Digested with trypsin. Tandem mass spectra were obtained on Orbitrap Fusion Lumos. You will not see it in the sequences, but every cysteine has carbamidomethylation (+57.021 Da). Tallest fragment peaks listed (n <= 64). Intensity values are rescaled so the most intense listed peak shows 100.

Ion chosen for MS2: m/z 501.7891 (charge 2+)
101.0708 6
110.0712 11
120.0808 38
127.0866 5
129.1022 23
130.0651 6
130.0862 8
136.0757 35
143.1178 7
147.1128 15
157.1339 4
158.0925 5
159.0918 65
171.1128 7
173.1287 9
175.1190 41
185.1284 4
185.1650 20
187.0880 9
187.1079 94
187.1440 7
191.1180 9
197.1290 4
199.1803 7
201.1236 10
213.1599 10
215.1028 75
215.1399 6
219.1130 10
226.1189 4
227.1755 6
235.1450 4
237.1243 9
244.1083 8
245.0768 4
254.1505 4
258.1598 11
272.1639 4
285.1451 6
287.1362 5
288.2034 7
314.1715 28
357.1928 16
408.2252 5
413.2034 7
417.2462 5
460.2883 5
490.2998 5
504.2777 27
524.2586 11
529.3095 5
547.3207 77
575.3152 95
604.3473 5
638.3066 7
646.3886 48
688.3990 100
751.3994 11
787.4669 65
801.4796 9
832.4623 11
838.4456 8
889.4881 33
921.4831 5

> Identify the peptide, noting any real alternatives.
1. LGWVGTLTR (95%)

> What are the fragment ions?
  143.1178 a_2
  158.0925 y_1-NH3
  159.0918 imm(W)
  171.1128 b_2
  175.1190 y_1
  357.1928 b_3
  408.2252 y_7-NH3^2
  490.2998 y_4
  529.3095 y_5-H2O
  547.3207 y_5
  646.3886 y_6
  832.4623 y_7
  889.4881 y_8
Apparently also in the isolation window: DVVLASLER, 2+, precursor 501.29. Ions: b_2 215.1028, b_3 314.1715, y_3 417.2462, y_4 504.2777, y_5 575.3152, y_6 688.3990, y_7 787.4669